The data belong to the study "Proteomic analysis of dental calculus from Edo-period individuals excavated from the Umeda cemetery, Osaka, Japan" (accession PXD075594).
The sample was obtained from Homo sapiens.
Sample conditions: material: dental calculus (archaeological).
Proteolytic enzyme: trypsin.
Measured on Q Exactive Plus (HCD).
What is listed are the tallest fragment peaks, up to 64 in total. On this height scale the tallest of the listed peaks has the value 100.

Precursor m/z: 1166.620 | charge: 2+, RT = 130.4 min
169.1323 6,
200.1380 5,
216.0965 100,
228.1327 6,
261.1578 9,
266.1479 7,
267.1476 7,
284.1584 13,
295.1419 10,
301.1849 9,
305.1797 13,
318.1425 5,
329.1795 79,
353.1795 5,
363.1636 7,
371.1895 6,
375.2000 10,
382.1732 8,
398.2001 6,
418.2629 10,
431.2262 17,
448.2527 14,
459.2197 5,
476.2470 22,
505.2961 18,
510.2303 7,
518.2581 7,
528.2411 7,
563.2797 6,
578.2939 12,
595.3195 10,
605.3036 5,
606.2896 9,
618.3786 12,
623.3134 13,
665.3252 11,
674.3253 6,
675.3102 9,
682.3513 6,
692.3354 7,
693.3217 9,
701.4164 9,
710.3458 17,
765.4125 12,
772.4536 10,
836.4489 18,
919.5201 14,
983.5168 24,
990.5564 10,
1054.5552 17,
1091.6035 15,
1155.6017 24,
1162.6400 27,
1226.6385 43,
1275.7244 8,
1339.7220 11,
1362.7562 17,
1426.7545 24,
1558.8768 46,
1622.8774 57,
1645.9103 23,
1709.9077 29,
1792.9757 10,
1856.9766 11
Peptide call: TNIFFSPVSIATAFAM[+15.9949]LSLGTK (99%)
Modified residues: oxidation on M16 | Matched intensity: 91% | Bonds covered: 17 of 21 | Protein: Alpha-1-antitrypsin (SERPINA1, P01009) | Residues: 72-93
Annotation:
NI-CO internal 200.1380
b2 216.0965
NI internal 228.1327
IF internal 261.1578
SPV-H2O internal 266.1479
FF-CO internal 267.1476
SPV internal 284.1584
FF internal 295.1419
a3 301.1849
y3 305.1797
b3 329.1795
SPVS internal 371.1895
NIF internal 375.2000
FFS internal 382.1732
y4 418.2629
FSPV internal 431.2262
a4 448.2527
b4-NH3 459.2197
b4 476.2470
y5 505.2961
a5 595.3195
b5-H2O 605.3036
b5-NH3 606.2896
y6 618.3786
b5 623.3134
a6 682.3513
b6-H2O 692.3354
b6-NH3 693.3217
y7-CH4SO 701.4164
b6 710.3458
y7 765.4125
y8-CH4SO 772.4536
y8 836.4489
y9-CH4SO 919.5201
y9 983.5168
y10-CH4SO 990.5564
y10 1054.5552
y11-CH4SO 1091.6035
y11 1155.6017
y12-CH4SO 1162.6400
y12 1226.6385
y13-CH4SO 1275.7244
y13 1339.7220
y14-CH4SO 1362.7562
y14 1426.7545
y16-CH4SO 1558.8768
y16 1622.8774
y17-CH4SO 1645.9103
y17 1709.9077
y18-CH4SO 1792.9757
y18 1856.9766